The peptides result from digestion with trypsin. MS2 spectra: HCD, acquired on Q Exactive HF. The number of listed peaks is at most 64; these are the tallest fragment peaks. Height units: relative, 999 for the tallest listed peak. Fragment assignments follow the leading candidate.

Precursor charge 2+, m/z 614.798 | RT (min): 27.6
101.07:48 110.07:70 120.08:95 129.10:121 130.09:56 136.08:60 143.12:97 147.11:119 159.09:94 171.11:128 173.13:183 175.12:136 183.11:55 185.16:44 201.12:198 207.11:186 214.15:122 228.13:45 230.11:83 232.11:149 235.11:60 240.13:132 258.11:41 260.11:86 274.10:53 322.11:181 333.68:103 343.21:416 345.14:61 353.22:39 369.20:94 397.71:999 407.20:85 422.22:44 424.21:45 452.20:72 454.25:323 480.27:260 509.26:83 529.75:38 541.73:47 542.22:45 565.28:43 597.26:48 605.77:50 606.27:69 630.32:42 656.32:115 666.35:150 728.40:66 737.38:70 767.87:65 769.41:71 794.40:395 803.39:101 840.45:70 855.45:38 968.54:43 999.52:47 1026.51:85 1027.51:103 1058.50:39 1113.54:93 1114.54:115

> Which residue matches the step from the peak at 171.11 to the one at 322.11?
The step is 151.00; cysteine (C) with trioxidation has residue mass 150.99 and matches it.

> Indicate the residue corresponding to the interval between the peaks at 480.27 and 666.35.
Subtraction gives 186.08, which matches the residue mass of tryptophan (W) (186.08).

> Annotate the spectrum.
immonium H (110.07), a2 (143.12), immonium W (159.09), b2 (171.11), y1 (175.12), b3 (322.11), y5(2+) (333.68), y3 (343.21), y6(2+) (369.20), y7(2+) (397.71), internal GAWH (452.20), y8(2+) (454.25), y4 (480.27), y9(2+) (529.75), y5 (666.35), y6 (737.38), y7 (794.40)

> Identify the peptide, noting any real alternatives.
VAC[Trioxidation]IGAWHPAR
Posterior probability: 0.90

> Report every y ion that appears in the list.
y1, y3, y4, y5, y6, y7, y8 and y9.

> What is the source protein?
Large ribosomal subunit protein uL3 (RPL3, P39023), residues 251 to 261; the same sequence is also encoded elsewhere (other genes: 1).

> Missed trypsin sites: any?
It has none.